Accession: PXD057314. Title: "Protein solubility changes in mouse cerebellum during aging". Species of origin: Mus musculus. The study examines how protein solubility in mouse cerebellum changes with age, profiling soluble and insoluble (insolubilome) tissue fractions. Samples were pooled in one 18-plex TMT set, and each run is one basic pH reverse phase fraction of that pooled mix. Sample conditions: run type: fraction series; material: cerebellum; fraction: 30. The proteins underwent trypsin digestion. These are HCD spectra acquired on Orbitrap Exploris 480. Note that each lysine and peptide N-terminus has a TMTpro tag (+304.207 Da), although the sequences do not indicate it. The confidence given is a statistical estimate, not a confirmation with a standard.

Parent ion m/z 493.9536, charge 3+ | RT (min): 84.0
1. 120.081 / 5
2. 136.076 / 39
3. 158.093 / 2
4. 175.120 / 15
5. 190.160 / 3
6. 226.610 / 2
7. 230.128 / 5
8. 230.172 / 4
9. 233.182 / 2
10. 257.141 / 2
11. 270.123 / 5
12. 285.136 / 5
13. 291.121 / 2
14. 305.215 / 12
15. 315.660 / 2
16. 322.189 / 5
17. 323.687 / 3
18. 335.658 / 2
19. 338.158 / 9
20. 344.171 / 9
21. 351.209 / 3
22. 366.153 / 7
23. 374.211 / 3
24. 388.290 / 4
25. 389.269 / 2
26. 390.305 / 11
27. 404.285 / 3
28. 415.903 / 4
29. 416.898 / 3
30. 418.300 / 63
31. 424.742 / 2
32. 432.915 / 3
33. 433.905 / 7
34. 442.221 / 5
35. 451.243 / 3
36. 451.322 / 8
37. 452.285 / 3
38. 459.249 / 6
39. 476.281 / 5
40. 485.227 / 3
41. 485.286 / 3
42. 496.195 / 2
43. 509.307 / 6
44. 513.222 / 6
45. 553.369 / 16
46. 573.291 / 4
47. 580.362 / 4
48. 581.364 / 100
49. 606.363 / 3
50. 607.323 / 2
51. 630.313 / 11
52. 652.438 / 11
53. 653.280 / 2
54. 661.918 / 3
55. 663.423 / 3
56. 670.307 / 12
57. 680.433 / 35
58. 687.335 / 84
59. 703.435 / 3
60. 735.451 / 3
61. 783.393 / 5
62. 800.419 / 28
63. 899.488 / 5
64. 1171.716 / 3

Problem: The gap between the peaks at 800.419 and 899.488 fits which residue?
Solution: Gap: 99.069 | Match: valine (V) | Residue mass: 99.068

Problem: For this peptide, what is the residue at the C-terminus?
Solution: The residue is arginine (R).

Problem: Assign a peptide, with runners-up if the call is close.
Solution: LYVIGGNHFR
Confidence: confident, 99%

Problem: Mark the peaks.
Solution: F immonium (120.081), Y immonium (136.076), y(1)-NH3 (158.093), y(1) (175.120), y(3)++ (230.128), int(HF-CO) (257.141), int(HF) (285.136), tag ion (305.215), y(5)++ (315.660), y(2) (322.189), y(6)-NH3++ (335.658), y(6)++ (344.171), int(GGNH) (366.153), a(1) (390.305), b(1) (418.300), y(3)-NH3 (442.221), y(3) (459.249), a(2) (553.369), y(4) (573.291), b(2) (581.364), y(5) (630.313), a(3) (652.438), y(6)-NH3 (670.307), b(3) (680.433), y(6) (687.335), y(7)-NH3 (783.393), y(7) (800.419), y(8) (899.488)